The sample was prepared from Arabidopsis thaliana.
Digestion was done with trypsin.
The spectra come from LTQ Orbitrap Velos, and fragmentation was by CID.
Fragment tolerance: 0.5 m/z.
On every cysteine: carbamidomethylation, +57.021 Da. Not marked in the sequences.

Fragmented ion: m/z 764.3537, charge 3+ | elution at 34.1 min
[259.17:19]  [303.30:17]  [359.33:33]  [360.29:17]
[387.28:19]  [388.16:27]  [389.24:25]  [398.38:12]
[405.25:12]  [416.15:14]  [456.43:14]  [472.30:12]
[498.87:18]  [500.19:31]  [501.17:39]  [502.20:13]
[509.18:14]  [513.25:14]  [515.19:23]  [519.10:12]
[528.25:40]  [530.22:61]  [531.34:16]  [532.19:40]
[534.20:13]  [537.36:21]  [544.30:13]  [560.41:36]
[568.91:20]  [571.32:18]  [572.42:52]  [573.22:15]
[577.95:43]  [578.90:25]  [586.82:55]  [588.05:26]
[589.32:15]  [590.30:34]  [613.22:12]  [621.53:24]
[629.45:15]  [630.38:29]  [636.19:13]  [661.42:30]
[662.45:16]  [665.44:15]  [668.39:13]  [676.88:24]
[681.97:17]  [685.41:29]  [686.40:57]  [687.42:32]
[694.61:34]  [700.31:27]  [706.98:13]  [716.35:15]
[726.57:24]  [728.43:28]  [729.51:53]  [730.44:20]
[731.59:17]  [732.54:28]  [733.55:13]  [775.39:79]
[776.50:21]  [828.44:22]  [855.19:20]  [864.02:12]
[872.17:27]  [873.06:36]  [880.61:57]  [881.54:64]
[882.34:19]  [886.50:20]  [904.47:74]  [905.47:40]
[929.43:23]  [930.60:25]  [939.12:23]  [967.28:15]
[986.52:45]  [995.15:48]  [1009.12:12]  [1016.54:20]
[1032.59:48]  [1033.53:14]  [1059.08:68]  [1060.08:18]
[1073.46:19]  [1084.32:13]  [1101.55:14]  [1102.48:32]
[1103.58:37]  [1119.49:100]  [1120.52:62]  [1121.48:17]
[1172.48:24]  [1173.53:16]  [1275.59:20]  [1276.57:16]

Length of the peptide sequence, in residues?
Length: 20 residues.

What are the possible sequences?
CNKEPAQTSGVSQENMNLQR
Probability correct: 99%
Competing matches: none close

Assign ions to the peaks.
y9 = 1119.49, y6 = 775.39, y7 = 904.47, b19++ = 1059.08, b16++ = 881.54, y9 iso1 = 1120.52, y4 = 530.22, y16++ = 880.61, b11++ = 586.82, y8 = 1032.59, b18++ = 995.15, b11-H2O++ = 577.95, y7 iso1 = 905.47, b4 = 532.19, y9++ = 560.41, b13++ = 694.61, y5 = 661.42, b12++ = 630.38, b13-H2O++ = 685.41, y13++ = 732.54, y6++ = 388.16, b6 = 700.31, b11 = 1172.48, b8 = 929.43, b4-NH3 = 515.19, b7 = 828.44, y6 iso1 = 776.50, b10++ = 537.36, y11 = 1275.59, b10 = 1073.46, y12++ = 681.97, y2 = 303.30, b11 iso1 = 1173.53, y11 iso1 = 1276.57, y4 iso1 = 531.34, y5 iso1 = 662.45, y3 = 416.15, y8 iso1 = 1033.53, y4-NH3 = 513.25, y18++ = 1009.12

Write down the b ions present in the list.
b4, b6, b7, b8, b10, b11, b12, b13, b16, b18 and b19.